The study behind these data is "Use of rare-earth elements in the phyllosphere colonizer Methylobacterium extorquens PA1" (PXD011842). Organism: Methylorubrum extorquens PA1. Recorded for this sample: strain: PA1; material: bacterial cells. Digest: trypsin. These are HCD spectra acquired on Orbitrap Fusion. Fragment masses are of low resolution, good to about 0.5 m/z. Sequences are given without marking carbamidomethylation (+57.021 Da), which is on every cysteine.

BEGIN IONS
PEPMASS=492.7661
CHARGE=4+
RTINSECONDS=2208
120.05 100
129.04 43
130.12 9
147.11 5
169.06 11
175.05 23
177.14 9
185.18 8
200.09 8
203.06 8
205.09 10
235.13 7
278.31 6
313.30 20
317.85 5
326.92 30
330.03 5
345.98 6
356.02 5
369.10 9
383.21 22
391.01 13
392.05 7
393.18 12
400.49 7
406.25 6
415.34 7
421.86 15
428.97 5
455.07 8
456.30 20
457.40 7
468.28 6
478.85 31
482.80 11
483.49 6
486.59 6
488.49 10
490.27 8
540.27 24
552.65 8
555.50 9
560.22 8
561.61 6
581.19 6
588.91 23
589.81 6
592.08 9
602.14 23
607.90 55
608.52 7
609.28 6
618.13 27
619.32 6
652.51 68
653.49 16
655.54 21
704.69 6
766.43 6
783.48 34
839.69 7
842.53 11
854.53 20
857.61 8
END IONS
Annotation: 175.05 y1 +R, 369.10 y3 +PP, 185.18 y3^2, 456.30 y4 +S, 555.50 y5 +V, 278.31 y5^2, 652.51 y6 +P, 326.92 y6^2, 391.01 y7^2 +K, 482.80 y9^2 +PS, 655.54 y12^2 +PFT, 588.91 y16^3, 607.90 y17^3 +G, 205.09 b2 +FG, 406.25 b4 +SN, 177.14 a2, 488.49 parent-H2O^4, 120.05 Imm-F, 457.40 y4 13C, 653.49 y6 13C
Candidate: FGSNRPPFTPSKPVSPPR
P(correct): 99%
Mods: none
Precursor mass error: -1.2 ppm
Measured neutral mass: 1967.035 Da
Order taken from the database: S3-N4, R5-P6, P7-T9, P10-S11